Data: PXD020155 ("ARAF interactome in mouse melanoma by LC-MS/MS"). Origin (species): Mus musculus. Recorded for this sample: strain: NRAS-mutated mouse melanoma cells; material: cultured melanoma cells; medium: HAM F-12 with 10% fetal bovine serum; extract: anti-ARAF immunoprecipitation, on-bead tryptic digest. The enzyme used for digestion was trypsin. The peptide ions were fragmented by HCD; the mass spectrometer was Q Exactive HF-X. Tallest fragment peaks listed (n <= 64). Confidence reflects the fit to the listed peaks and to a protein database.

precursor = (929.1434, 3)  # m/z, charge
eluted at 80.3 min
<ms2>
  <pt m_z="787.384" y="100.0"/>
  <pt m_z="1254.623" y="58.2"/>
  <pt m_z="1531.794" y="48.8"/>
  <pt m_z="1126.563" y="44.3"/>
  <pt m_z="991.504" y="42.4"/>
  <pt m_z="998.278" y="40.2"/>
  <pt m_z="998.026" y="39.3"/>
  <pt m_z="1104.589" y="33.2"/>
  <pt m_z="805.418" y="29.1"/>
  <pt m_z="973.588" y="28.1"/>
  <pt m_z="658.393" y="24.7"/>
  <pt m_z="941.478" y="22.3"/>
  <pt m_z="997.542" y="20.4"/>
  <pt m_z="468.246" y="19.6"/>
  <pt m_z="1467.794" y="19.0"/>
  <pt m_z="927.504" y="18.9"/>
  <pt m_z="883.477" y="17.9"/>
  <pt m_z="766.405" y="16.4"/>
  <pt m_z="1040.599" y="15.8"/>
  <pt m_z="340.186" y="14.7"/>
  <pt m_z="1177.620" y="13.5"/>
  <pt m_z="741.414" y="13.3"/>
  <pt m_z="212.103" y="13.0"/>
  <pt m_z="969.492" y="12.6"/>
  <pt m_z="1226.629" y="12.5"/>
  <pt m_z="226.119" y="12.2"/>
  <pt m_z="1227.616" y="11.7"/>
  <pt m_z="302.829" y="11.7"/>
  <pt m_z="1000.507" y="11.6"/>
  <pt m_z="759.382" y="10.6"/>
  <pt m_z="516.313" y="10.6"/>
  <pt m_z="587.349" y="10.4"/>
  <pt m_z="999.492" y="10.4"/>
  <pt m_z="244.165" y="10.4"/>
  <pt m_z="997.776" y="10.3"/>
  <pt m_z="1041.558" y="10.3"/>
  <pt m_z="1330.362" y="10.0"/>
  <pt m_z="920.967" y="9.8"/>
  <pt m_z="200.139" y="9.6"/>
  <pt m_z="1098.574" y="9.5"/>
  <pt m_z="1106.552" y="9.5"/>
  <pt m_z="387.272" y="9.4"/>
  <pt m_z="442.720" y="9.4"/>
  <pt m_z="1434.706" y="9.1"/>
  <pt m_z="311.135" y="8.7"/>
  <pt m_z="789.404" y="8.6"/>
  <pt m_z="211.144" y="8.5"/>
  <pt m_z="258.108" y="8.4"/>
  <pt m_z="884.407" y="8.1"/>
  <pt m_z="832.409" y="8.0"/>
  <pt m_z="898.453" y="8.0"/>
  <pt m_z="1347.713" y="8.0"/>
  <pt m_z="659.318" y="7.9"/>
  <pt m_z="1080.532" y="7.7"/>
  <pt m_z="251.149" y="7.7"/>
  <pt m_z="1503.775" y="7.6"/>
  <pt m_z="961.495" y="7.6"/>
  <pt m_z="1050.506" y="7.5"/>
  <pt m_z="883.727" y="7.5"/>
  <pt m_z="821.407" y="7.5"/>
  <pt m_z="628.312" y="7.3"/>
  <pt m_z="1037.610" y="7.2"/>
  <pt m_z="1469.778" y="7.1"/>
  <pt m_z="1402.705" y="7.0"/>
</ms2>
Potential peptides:
* TRWSGAQPLEQPSGSVLWM(ox)AAEVIR [firm, 99%]
Elemental formula: C123H193N35O37S
Monoisotopic mass: 2784.4017 Da
Intensity explained: 55%
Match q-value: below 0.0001
Source protein: Serine/threonine-protein kinase A-Raf (Araf, P04627)
Neutral mass: 2784.408 Da
Fragment assignments:
ion	m/z
b7	787.38
b11	1254.62
y14	1531.79
b10	1126.56
y8	991.50
y9	1104.59
y7	805.42
y6	658.39
int(QPLE)	468.25
y14-CH4SO	1467.79
y8-CH4SO	927.50
y14++	766.41
int(PLE)	340.19
a11	1226.63
int(QP)	226.12
y4	516.31
y5	587.35
a10	1098.57
y3	387.27
b8++	442.72
int(PL)	211.14
int(EQ)	258.11
b16-H2O++	832.41
y12	1347.71
b6	659.32